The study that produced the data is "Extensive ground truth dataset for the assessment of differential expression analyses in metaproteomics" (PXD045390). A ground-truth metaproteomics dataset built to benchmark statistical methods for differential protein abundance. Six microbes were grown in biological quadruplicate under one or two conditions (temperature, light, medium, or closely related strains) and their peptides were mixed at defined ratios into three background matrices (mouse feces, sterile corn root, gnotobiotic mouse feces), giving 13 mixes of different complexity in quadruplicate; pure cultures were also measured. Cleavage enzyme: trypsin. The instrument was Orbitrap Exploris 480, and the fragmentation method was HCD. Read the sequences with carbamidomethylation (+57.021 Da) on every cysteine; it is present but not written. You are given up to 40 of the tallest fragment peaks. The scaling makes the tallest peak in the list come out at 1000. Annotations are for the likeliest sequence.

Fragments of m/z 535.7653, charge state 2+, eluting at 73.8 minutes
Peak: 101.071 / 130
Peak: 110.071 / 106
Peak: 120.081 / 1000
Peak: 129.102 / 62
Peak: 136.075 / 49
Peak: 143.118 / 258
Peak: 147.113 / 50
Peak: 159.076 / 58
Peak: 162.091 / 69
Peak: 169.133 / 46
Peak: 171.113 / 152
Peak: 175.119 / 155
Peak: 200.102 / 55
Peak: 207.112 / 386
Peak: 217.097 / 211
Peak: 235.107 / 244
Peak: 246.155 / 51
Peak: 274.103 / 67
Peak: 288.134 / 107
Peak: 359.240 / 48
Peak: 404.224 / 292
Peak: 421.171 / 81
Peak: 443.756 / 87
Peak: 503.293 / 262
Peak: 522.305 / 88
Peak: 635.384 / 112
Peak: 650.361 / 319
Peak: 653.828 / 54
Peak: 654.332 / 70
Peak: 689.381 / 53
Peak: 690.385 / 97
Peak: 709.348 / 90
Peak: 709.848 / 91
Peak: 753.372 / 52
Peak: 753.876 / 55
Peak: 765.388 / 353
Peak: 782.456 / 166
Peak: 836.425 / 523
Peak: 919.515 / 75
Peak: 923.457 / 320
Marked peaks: y1+ +R = 175.119; y2+ +A = 246.155; y4+ +SA = 404.224; y5+ +V = 503.293; y6+ +F = 650.361; y7+ +D = 765.388; y8+ +A = 836.425; y9+ +S = 923.457; b2+ +FS = 235.107; b4+ +AD = 421.171; b2-H2O+ = 217.097; b3-H2O+ = 288.134; a2+ = 207.112; int SA = 159.076; int SAD = 274.103; imm F = 120.081
Leading candidate: FSADFVSAAR (secure, 99%)
Modifications: none
Monoisotopic mass: 1069.5193 Da
Precursor mass error: -3.0 ppm
Share of listed intensity explained: 68%
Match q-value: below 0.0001
Neutral mass: 1069.516 Da
Stretches of unproven order: S7-A8
Another precursor seems to contribute: VAQSDANHFLYLAR (3+, m/z 535.61): b2+ = 171.113; y3+ = 359.240; y4+ = 522.305; y5+ = 635.384; y6+ = 782.456; y7+ = 919.515